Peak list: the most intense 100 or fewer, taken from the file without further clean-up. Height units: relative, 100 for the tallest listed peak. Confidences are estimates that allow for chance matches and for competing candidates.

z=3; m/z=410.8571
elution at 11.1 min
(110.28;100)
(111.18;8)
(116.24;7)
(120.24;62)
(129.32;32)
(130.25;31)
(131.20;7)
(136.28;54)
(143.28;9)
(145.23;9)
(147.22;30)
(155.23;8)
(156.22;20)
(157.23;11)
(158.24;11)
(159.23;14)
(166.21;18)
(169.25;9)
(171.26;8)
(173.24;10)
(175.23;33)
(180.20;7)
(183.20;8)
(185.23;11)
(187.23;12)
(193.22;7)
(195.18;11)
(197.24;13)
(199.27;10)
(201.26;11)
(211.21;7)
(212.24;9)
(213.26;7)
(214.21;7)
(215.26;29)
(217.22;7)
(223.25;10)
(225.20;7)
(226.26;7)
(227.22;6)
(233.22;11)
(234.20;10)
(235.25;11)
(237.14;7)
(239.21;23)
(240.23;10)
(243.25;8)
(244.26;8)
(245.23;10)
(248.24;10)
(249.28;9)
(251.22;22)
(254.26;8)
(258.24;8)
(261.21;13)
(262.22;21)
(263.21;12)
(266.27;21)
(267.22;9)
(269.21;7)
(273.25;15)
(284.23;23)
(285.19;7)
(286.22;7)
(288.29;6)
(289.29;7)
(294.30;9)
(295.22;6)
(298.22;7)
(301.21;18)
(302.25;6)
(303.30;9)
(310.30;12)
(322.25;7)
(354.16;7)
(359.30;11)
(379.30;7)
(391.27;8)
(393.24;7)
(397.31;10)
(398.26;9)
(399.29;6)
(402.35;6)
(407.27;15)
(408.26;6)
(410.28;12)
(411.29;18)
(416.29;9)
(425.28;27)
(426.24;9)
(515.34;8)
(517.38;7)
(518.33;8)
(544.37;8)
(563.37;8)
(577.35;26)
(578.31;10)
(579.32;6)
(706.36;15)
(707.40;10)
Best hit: HTADM(+15.99)DFLHK, 99%
Modifications: oxidation on M5; Precursor mass error: -0.4 ppm; Bonds covered: 7 of 9; Organism: Apis mellifera; Precursor neutral mass: 1229.549 Da; Order taken from the database: H1-T2, M5-D6
Ion assignments:
y_1: 147.22
y_2: 284.23
y_3: 397.31
y_4: 544.37
b_2: 239.21
b_3: 310.30
b_4: 425.28
y_1-H2O: 129.32
y_2-H2O: 266.27
b_4-H2O: 407.27
a_2: 211.21
imm H: 110.28
imm F: 120.24
b_4 isotope: 426.24

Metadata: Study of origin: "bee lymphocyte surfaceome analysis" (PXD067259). The sample was prepared from Apis mellifera. Sample conditions: material: hemocytes; extract: cell-surface tryptic shaving peptides. Protease used: trypsin. Fragment spectra were generated by HCD and measured on Orbitrap Exploris 240. Expect fragment mass errors of up to 0.5 m/z.